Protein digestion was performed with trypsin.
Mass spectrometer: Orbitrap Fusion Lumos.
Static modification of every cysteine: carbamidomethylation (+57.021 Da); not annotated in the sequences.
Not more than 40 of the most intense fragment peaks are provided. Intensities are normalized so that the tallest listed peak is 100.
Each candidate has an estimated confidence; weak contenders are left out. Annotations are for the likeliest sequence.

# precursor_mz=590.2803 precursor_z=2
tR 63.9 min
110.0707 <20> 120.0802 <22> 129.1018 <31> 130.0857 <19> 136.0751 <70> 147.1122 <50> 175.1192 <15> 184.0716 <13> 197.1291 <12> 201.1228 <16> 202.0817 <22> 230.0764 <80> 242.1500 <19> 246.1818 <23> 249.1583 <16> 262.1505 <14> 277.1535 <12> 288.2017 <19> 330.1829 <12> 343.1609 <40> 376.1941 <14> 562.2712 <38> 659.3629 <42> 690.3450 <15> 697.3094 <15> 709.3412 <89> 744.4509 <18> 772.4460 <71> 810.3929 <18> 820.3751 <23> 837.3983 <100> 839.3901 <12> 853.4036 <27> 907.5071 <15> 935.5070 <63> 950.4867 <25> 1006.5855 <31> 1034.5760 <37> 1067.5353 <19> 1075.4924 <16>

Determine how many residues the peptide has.
Residues: 9.

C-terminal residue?
That is arginine (R).

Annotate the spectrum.
120.08 F immonium; 175.12 y1; 202.08 a2; 230.08 b2; 262.15 y2; 343.16 b3; 376.19 y3; 562.27 y4; 709.34 y5; 820.38 y6-NH3; 837.40 y6; 950.49 y7

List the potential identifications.
NDIQFWNSR [99%]
Further peaks fit a co-eluting peptide: RFQINIYVK (2+), giving 147.11 y1; 246.18 y2; 659.36 b5; 772.45 b6; 935.51 b7; 1034.58 b8